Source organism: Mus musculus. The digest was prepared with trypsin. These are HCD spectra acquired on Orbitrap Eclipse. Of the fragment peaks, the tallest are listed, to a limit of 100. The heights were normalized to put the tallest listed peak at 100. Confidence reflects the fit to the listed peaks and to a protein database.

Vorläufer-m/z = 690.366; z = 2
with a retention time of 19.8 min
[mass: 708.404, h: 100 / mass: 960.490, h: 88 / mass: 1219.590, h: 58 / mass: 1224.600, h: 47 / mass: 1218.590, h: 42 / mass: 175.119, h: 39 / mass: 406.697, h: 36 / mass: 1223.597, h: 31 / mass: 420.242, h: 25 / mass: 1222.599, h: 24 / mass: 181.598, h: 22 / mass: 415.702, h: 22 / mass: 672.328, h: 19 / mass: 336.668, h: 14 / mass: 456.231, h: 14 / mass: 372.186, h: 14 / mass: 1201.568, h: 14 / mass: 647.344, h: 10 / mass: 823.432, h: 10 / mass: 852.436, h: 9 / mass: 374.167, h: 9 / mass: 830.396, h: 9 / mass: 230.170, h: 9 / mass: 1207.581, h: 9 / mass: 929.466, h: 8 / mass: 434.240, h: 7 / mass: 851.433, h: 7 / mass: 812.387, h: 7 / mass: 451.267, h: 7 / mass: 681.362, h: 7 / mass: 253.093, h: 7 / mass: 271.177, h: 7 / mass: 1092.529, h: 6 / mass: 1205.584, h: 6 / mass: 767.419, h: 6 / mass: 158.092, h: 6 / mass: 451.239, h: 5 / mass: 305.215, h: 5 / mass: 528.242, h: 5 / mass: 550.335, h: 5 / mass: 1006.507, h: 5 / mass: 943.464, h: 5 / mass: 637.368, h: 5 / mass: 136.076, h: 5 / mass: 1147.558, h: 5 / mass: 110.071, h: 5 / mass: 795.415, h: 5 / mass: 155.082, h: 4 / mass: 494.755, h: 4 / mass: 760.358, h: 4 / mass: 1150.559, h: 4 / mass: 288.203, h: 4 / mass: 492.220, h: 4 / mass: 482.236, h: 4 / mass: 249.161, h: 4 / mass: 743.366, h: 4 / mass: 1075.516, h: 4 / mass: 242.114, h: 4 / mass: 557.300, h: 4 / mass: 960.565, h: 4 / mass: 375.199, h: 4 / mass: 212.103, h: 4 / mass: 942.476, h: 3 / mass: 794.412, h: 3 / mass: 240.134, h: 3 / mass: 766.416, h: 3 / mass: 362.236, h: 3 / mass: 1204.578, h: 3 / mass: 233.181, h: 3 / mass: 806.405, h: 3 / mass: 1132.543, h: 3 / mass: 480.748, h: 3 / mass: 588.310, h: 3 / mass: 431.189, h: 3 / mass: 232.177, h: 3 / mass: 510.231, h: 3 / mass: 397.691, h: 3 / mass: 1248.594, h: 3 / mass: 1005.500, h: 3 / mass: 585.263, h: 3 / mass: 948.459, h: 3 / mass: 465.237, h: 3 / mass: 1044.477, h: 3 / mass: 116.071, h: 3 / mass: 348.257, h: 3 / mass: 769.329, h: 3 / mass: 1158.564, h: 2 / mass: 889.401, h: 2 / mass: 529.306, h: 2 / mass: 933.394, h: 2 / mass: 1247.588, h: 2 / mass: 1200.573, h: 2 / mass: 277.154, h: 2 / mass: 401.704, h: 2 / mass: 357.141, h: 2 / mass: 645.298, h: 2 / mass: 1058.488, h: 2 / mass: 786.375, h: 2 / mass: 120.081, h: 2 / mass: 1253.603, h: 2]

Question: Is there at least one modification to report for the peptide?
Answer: Yes. The peptide carries the following: a TMTpro tag on the N-terminus.

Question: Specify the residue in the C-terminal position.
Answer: That is arginine (R).

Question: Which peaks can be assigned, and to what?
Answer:
ion	m/z
H immonium	110.071
Y immonium	136.076
y1-17	158.092
y1	175.119
int(YL-28)	249.161
int(HD)	253.093
y2-17	271.177
int(YL)	277.154
y2	288.203
intact tag	305.215
b4^2	372.186
b5-18^2	406.697
b5^2	415.702
b1	420.242
y3-17	434.240
y3	451.267
b6-18^2	456.231
b6^2	465.237
y8^2	480.748
a2	529.306
y4	550.335
b2	557.300
y5	637.368
b3	672.328
precursor-18^2	681.362
y6	708.404
b4	743.366
y7-17	806.405
b5-18	812.387
y7	823.432
b5	830.396
b6	929.466
y8-18	942.476
y8-17	943.464
y8	960.490
b7	1092.529

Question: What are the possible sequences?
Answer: (+304.21)-DHDASVYLR
Reliability: 99%